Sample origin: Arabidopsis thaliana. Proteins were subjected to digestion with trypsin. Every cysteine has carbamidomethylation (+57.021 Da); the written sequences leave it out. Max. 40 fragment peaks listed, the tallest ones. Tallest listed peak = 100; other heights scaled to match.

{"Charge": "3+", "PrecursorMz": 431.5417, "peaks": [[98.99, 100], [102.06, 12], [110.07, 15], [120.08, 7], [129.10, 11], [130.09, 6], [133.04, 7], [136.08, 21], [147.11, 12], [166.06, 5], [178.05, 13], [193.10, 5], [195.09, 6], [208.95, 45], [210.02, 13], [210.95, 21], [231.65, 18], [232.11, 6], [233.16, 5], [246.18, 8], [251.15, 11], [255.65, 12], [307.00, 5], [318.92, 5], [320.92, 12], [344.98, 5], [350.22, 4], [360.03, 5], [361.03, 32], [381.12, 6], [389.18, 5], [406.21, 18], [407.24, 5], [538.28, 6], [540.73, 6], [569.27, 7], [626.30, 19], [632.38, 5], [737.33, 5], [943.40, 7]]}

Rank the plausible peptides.
VLHGMEGYCVK
Estimated confidence: 0.99

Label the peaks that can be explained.
ion	m/z
y(1) +K	147.11
y(2) +V	246.18
y(3) +C	406.21
y(4) +Y	569.27
y(5) +G	626.30
y(8) +GME	943.40
y(9)^2 +H	540.73
b(3) +VLH	350.22
b(4) +G	407.24
b(5) +M	538.28
y(1)-H2O	129.10
y(1)-NH3	130.09
y(3)-NH3	389.18
y(6)-H2O	737.33
internal GYC	381.12
imm. E	102.06
imm. H	110.07
imm. C(cam)	133.04
imm. Y	136.08